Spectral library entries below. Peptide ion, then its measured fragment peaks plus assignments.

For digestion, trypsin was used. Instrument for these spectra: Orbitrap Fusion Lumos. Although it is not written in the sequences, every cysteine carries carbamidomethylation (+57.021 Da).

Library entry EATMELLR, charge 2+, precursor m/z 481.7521
- 102.05 (5.5) (a1+)
- 104.05 (8.4) (immonium M)
- 120.08 (5.4)
- 147.11 (3.1)
- 155.08 (13.8)
- 157.10 (9.8)
- 158.09 (2.8) (y1-NH3+)
- 173.09 (23.3) (a2+)
- 175.12 (30.4) (y1+)
- 183.08 (10.2) (b2-H2O+)
- 187.09 (2.7)
- 201.09 (8.0) (b2+)
- 205.10 (13.7) (TM-CO internal)
- 233.09 (5.9) (TM internal)
- 238.12 (2.7)
- 251.14 (3.0)
- 256.13 (2.9)
- 261.09 (7.3) (ME internal)
- 266.11 (3.1)
- 271.18 (6.0) (y2-NH3+)
- 280.16 (2.7)
- 284.12 (19.1) (b3-H2O+)
- 288.20 (20.2) (y2+)
- 295.18 (2.9)
- 302.13 (3.0) (b3+)
- 321.16 (29.8)
- 339.17 (11.3)
- 351.19 (3.1)
- 362.14 (4.2) (TME internal)
- 374.17 (2.7) (MEL internal)
- 382.21 (3.1)
- 397.15 (3.2)
- 401.29 (44.8) (y3+)
- 415.16 (4.2) (b4-H2O+)
- 463.28 (4.2)
- 512.32 (15.1) (y4-H2O+)
- 530.33 (100.0) (y4+)
- 661.37 (53.0) (y5+)
- 762.42 (54.0) (y6+)
- 833.45 (8.2) (y7+)
Estimated confidence: 99%

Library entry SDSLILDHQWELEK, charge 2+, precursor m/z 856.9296
- 102.05 (12.1) (immonium E)
- 110.07 (11.4) (immonium H)
- 129.10 (23.2) (y1-H2O+)
- 130.09 (23.4) (y1-NH3+)
- 147.11 (30.9) (y1+)
- 173.13 (13.5) (SL-CO internal)
- 201.12 (13.4) (SL internal)
- 203.07 (39.4) (b2+)
- 258.14 (30.4) (y2-H2O+)
- 266.12 (12.7) (HQ internal)
- 272.09 (71.7) (b3-H2O+)
- 276.16 (22.8) (y2+)
- 290.10 (100.0) (b3+)
- 357.18 (27.0)
- 375.19 (23.4) (a4+)
- 381.15 (13.9) (DHQ internal)
- 385.17 (68.6) (b4-H2O+)
- 389.24 (24.4) (y3+)
- 403.18 (48.8) (b4+)
- 494.24 (21.8) (LDHQ internal)
- 516.27 (18.2) (b5+)
- 518.28 (13.0) (y4+)
- 607.32 (12.2)
- 680.31 (13.2)
- 696.27 (16.1)
- 704.36 (38.9) (y5+)
- 809.36 (35.5)
- 815.39 (12.9) (y6-NH3+)
- 832.42 (20.0) (y6+)
- 881.44 (11.4) (b8+)
- 922.44 (30.3)
- 969.48 (50.8) (y7+)
- 1009.49 (22.4) (b9+)
- 1051.48 (14.3)
- 1084.50 (54.0) (y8+)
- 1179.57 (11.2) (y9-H2O+)
- 1197.59 (95.3) (y9+)
- 1310.67 (47.9) (y10+)
- 1324.62 (25.1) (b11+)
- 1712.84 (27.0) (precursor+)
Estimated confidence: 99%

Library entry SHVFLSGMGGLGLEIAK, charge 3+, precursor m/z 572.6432
- 104.05 (37.2) (immonium M)
- 120.08 (25.7) (immonium F)
- 129.10 (35.5) (y1-H2O+)
- 130.09 (15.5) (y1-NH3+)
- 143.12 (30.0) (GL-CO internal)
- 147.11 (27.5) (y1+)
- 171.11 (21.5) (GL internal)
- 173.13 (24.2)
- 185.09 (19.0)
- 185.16 (41.3)
- 213.09 (15.7)
- 213.16 (15.3)
- 214.12 (42.4)
- 218.15 (29.3) (y2+)
- 225.10 (29.6) (b2+)
- 243.13 (25.4) (LE internal)
- 246.09 (16.8) (GMG internal)
- 285.15 (21.8) (GGLG internal)
- 300.15 (18.4) (GLE internal)
- 324.17 (44.7) (b3+)
- 331.23 (33.5) (y3+)
- 342.20 (17.2)
- 345.16 (46.6)
- 446.26 (27.5)
- 455.21 (27.8)
- 471.24 (37.3) (b4+)
- 559.34 (34.6)
- 584.30 (91.8)
- 630.38 (100.0) (y6+)
- 672.43 (39.3)
- 710.37 (40.5) (b7-H2O+)
- 713.42 (20.8)
- 728.37 (39.7) (b7+)
- 783.45 (18.3) (y8-NH3+)
- 800.49 (19.7) (y8+)
- 801.47 (62.8)
- 857.51 (51.1) (y9+)
- 914.55 (21.2)
- 931.50 (16.3)
- 973.45 (28.4) (b10+)
Estimated confidence: 99%

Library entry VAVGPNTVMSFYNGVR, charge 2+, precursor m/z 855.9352
- 127.09 (4.8)
- 143.12 (31.7) (a2+)
- 159.09 (3.7)
- 171.11 (18.8) (b2+)
- 175.12 (13.7) (y1+)
- 188.14 (5.8)
- 212.10 (10.1) (PN internal)
- 235.12 (4.5)
- 269.12 (5.6) (GPN internal)
- 290.15 (14.4)
- 295.14 (5.7) (PNT-H2O internal)
- 299.17 (4.3)
- 313.15 (9.3) (PNT internal)
- 331.21 (4.8) (y3+)
- 352.16 (8.2)
- 370.17 (4.7) (GPNT internal)
- 428.22 (7.1)
- 434.20 (3.7) (YNGV internal)
- 445.25 (5.0) (y4+)
- 451.23 (7.3)
- 502.22 (25.2)
- 608.31 (10.2) (y5+)
- 683.83 (4.0) (y12-H2O++)
- 704.28 (5.7)
- 712.84 (4.0) (y13-NH3++)
- 755.38 (13.8) (y6+)
- 842.41 (46.7) (y7+)
- 890.36 (10.3)
- 924.33 (8.4)
- 973.45 (100.0) (y8+)
- 1003.44 (3.8)
- 1072.52 (42.5) (y9+)
- 1173.57 (26.9) (y10+)
- 1269.59 (5.8)
- 1287.62 (13.1) (y11+)
- 1367.64 (5.0) (y12-NH3+)
- 1384.66 (21.8) (y12+)
- 1423.66 (4.0) (y13-H2O+)
- 1441.69 (29.0) (y13+)
- 1540.77 (4.0) (y14+)
Estimated confidence: 99%

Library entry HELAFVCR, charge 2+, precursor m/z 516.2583
- 110.07 (66.6) (immonium H)
- 120.08 (2.9) (immonium F)
- 129.10 (4.2)
- 130.06 (1.8)
- 130.09 (2.4)
- 138.07 (3.2)
- 147.11 (4.2)
- 175.12 (10.0) (y1+)
- 178.21 (2.5)
- 194.09 (3.6)
- 215.14 (1.8)
- 221.10 (5.5)
- 222.09 (2.5)
- 239.11 (27.4) (a2+)
- 249.10 (14.1) (b2-H2O+)
- 250.08 (2.0)
- 267.11 (48.5) (b2+)
- 314.17 (1.9) (ELA internal)
- 318.12 (9.2) (y2-NH3+)
- 332.20 (2.6) (LAF internal)
- 335.15 (1.7) (y2+)
- 344.17 (1.7)
- 362.18 (18.8) (b3-H2O+)
- 380.19 (5.5) (b3+)
- 417.19 (4.3) (y3-NH3+)
- 434.21 (5.3) (y3+)
- 451.23 (3.1) (b4+)
- 581.29 (13.7) (y4+)
- 592.31 (1.7)
- 598.30 (2.2) (b5+)
- 652.32 (35.1) (y5+)
- 657.29 (2.1)
- 658.30 (6.3)
- 765.41 (100.0) (y6+)
- 771.39 (4.8)
- 876.43 (6.2) (y7-H2O+)
- 894.45 (74.8) (y7+)
- 995.49 (11.9)
- 1013.50 (5.4)
- 1031.50 (43.1)
Estimated confidence: 99%